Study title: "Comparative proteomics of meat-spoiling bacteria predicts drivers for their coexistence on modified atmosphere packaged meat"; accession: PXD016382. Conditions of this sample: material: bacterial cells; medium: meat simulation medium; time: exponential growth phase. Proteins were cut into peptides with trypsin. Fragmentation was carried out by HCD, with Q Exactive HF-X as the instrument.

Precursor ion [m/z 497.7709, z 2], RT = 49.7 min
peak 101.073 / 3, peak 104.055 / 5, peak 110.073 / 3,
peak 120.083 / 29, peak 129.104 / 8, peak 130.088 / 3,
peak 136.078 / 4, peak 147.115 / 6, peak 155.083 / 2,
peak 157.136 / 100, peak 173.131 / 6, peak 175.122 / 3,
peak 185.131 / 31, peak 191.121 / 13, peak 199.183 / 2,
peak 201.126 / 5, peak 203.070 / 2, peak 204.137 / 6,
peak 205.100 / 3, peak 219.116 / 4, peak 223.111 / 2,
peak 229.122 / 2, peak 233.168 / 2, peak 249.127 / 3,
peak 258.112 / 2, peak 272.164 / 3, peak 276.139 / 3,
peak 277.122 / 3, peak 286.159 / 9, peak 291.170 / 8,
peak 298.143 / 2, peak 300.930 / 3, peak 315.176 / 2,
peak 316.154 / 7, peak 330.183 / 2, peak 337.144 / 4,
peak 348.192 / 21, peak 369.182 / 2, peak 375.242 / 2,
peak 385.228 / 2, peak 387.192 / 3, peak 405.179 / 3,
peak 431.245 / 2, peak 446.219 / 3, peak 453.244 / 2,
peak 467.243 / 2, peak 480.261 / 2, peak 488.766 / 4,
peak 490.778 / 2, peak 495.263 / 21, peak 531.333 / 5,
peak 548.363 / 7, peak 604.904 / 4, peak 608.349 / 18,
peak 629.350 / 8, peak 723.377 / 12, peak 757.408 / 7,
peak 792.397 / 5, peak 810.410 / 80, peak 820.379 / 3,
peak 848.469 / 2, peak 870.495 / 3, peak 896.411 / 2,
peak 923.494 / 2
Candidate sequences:
1) ALSDLFGSGK (confidence 99%)
Formula: C44H71N11O15 | Intensity explained: 75% | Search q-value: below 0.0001 | Observed mass: 993.527 Da
Interpreted peaks:
* 147.115 = y1
* 204.137 = y2
* 291.170 = y3
* 348.192 = y4
* 495.263 = y5
* 608.349 = y6
* 723.377 = y7
* 810.410 = y8
* 923.494 = y9
* 185.131 = b2
* 272.164 = b3
* 387.192 = b4
* 129.104 = y1-H2O
* 130.088 = y1-NH3
* 330.183 = y4-H2O
* 792.397 = y8-H2O
* 453.244 = y9-H2O 2+
* 369.182 = b4-H2O
* 157.136 = a2
* 488.766 = parent-H2O 2+
* 173.131 = internal LS-CO
* 201.126 = internal LS
* 203.070 = internal SD
* 205.100 = internal FG
* 229.122 = internal DL
* 298.143 = internal LSD-H2O
* 316.154 = internal LSD
* 120.083 = Imm-F